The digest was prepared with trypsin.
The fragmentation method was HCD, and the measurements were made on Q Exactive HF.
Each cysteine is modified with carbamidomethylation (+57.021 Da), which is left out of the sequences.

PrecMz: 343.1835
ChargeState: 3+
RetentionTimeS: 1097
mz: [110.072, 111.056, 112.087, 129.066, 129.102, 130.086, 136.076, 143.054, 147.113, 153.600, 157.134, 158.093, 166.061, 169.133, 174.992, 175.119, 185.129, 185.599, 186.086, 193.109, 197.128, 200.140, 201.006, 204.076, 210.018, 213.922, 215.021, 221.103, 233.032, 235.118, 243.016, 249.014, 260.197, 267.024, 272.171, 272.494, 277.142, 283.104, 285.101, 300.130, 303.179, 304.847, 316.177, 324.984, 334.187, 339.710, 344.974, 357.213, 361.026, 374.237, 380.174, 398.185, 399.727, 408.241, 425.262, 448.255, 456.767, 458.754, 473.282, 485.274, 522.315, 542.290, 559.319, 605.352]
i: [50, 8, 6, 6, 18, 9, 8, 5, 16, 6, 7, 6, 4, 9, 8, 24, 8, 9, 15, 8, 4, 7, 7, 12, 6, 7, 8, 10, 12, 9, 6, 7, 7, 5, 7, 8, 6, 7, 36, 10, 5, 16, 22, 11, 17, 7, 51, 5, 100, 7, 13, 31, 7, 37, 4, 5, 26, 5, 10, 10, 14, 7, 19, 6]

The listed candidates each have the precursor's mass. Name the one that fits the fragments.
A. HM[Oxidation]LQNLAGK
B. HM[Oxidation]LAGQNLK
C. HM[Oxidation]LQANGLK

B, HM[Oxidation]LAGQNLK. Totals of matched b and y ions: 4 for A, 8 for B and 5 for C.

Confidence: highly likely, 90%
Could also be: H[Oxidation]MLAGQNLK	less likely, 10%
Interpreted peaks (best match):
- 110.072: immonium H
- 129.102: y_1-H2O
- 130.086: y_1-NH3
- 143.054: b_2++
- 147.113: y_1
- 221.103: b_2-CH4SO
- 235.118: b_4++
- 260.197: y_2
- 285.101: b_2
- 300.130: int. GQN
- 334.187: b_3-CH4SO
- 357.213: y_3-NH3
- 374.237: y_3
- 380.174: b_3-H2O
- 398.185: b_3
- 485.274: y_4-NH3
- 542.290: y_5-NH3
- 559.319: y_5